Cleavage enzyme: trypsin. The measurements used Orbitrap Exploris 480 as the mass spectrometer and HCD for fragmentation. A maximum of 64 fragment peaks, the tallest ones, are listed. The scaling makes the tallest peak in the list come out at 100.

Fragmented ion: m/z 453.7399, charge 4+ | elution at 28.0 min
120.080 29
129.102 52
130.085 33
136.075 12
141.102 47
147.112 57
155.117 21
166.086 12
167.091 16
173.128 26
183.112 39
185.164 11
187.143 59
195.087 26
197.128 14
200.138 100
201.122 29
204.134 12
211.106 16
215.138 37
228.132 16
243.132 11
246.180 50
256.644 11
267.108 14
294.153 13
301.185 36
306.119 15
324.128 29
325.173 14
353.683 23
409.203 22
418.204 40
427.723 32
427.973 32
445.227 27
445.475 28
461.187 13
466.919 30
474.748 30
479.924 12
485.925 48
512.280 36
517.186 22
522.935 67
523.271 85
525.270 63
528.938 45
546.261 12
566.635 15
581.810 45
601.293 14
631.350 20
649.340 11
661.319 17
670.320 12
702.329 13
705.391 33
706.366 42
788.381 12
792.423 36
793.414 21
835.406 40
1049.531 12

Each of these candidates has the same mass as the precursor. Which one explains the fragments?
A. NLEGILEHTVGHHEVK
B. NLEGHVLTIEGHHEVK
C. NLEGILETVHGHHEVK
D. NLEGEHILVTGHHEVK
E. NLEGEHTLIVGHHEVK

Option B.

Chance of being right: 0.99
Fragment annotation:
129.102: y1-H2O
130.085: y1-NH3
147.112: y1
167.091: GH-CO internal
187.143: LT-CO internal
195.087: GH internal
197.128: LT-H2O internal
200.138: a2
211.106: b2-NH3
215.138: LT internal
228.132: b2
243.132: LE internal
246.180: y2
256.644: y4++
267.108: HE internal
294.153: GHV internal
306.119: EGH-H2O internal
324.128: EGH internal
325.173: y5++
353.683: y6++
409.203: y7-H2O++
418.204: y7++
461.187: EGHH internal
466.919: y12+++
474.748: y8++
485.925: y13+++
512.280: y4
525.270: y9++
528.938: y14+++
566.635: y15+++
581.810: y10++
631.350: y11++
649.340: y5
706.366: y6
835.406: y7
1049.531: y9